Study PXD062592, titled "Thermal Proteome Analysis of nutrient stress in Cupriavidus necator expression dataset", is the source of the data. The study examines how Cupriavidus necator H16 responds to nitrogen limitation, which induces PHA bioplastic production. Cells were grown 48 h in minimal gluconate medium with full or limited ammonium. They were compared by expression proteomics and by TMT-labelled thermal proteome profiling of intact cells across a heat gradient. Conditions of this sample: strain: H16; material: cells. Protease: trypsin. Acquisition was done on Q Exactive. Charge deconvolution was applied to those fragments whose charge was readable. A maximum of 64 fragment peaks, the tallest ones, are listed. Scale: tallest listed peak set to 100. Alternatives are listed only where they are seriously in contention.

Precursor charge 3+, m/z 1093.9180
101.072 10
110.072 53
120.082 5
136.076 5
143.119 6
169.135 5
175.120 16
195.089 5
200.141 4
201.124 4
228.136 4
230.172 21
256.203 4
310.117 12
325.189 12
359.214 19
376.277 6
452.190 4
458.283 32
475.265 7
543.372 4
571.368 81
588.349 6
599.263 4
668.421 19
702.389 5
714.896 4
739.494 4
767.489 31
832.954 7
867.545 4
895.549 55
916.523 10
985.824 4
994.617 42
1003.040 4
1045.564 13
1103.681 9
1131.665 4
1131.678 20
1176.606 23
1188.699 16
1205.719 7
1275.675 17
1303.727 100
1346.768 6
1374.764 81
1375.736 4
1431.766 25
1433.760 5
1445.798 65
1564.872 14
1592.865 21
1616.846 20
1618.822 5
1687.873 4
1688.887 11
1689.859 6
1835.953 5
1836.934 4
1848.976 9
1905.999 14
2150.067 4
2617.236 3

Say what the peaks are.
175.120 -> y1 +R, 475.265 -> y4 +AQT, 588.349 -> y5 +L, 702.389 -> y6 +N, 916.523 -> y8 +TL, 1045.564 -> y9 +E, 1176.606 -> y10 +M, 1275.675 -> y11 +V, 1431.766 -> y13 +GV, 1616.846 -> y15 +GQ, 1687.873 -> y16 +A, 359.214 -> b1 +(tmt)-E, 458.283 -> b2 +V, 571.368 -> b3 +L, 668.421 -> b4 +P, 767.489 -> b5 +V, 895.549 -> b6 +Q, 994.617 -> b7 +V, 1131.678 -> b8 +H, 1188.699 -> b9 +G, 1303.727 -> b10 +D, 1374.764 -> b11 +A, 1445.798 -> b12 +A, 1592.865 -> b13 +F, 1848.976 -> b16 +AGQ, 1905.999 -> b17 +G, 1003.040 -> b18^2 +V, 714.896 -> b12-NH3^2, 543.372 -> a3, 739.494 -> a5, 1103.681 -> a8, 1346.768 -> a11, 1564.872 -> a13, 195.089 -> internal HG, 200.141 -> internal VQ-CO, 228.136 -> internal VQ, 310.117 -> internal HGD, 325.189 -> internal PVQ, 101.072 -> Imm-Q, 110.072 -> Imm-H, 120.082 -> Imm-F, 230.172 -> whole tag

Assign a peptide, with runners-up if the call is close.
(tmt)-EVLPVQVHGDAAFAGQGVVMETLNLAQTR
Probability: 99%

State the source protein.
2-oxoglutarate dehydrogenase E1 component (odhA, Q59106), residues 352 to 380.

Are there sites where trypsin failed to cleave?
Count: 0.

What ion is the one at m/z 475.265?
Peak at m/z 475.265, assigned y4: the last 4 residues (AQTR), charge 1+.

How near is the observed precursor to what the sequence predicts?
The m/z calculates to 1093.9168, so the error is +1.1 ppm.